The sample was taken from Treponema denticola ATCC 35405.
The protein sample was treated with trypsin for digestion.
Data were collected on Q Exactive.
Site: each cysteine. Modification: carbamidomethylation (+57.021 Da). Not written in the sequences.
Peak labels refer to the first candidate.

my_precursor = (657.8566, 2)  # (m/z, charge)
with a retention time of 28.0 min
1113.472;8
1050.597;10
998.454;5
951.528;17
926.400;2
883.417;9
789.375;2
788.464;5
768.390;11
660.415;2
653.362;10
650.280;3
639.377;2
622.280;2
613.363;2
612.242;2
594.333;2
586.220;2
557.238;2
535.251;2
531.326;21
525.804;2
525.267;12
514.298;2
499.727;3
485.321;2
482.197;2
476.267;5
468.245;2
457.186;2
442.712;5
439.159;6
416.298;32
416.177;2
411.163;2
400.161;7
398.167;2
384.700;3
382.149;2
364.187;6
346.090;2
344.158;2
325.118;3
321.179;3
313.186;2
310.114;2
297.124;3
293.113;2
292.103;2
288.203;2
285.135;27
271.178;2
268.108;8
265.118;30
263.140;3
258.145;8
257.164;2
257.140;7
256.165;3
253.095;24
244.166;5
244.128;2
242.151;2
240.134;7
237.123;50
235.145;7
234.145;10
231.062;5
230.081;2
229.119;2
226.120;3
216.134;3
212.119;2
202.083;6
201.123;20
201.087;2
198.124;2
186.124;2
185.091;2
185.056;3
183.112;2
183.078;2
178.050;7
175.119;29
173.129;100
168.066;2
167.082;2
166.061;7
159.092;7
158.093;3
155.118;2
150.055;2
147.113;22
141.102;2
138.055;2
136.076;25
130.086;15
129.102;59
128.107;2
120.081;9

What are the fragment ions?
136.08 imm(Y) | 158.09 y1-17 | 175.12 y1 | 237.12 a2 | 265.12 b2 | 271.18 y2-17 | 288.20 y2 | 364.19 b3 | 416.30 y3 | 476.27 y7^2+ | 514.30 y4-17 | 525.80 y8^2+ | 531.33 y4 | 788.46 y6 | 951.53 y7 | 1050.60 y8

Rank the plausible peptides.
  TYVYEKDKLR (99%)

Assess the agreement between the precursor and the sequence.
A theoretical m/z of 657.8563 puts the error at +0.5 ppm.

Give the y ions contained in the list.
y1, y2, y3, y4, y6, y7 and y8.

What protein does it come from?
Cytoplasmic filament protein A (cfpA, Q73PF7), residues 489 to 498.

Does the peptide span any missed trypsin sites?
Missed sites: 2, after K6 and K8.